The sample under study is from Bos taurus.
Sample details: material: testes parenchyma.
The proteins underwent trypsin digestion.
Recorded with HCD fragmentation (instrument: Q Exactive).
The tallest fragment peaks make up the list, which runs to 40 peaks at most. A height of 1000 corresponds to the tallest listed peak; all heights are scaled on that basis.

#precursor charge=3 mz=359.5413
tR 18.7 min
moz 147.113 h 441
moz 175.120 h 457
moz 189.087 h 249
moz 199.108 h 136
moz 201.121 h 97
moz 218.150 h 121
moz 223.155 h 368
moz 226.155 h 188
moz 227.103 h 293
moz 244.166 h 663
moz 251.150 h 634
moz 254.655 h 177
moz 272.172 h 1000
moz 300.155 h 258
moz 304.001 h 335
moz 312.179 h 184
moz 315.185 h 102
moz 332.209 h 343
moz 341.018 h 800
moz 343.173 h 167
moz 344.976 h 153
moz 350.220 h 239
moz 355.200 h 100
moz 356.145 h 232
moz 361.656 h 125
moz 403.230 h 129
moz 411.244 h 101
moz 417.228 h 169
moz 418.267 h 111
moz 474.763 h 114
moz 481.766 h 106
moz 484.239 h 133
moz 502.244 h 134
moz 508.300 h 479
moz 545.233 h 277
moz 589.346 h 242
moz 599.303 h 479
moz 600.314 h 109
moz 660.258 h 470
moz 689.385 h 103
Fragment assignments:
m/z 147.113: y1 +K
m/z 244.166: y2 +P
m/z 599.303: y5 +PEE
m/z 300.155: y5^2+
m/z 251.150: b2 +HL
m/z 350.220: b3 +V
m/z 417.228: b7^2+
m/z 226.155: y2-18
m/z 355.200: y3-18
m/z 484.239: y4-18
m/z 332.209: b3-18
m/z 223.155: a2
m/z 356.145: int(PEE)
Possible identities:
- HLVKPEEPK | 99%
Modified residues: none
Chemical formula: C49H81N13O14
Backbone bonds with an ion: 5 of 8
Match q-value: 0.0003
Protein match: Large ribosomal subunit protein mL48 (MRPL48, Q2YDI5)
Position in protein: 61-69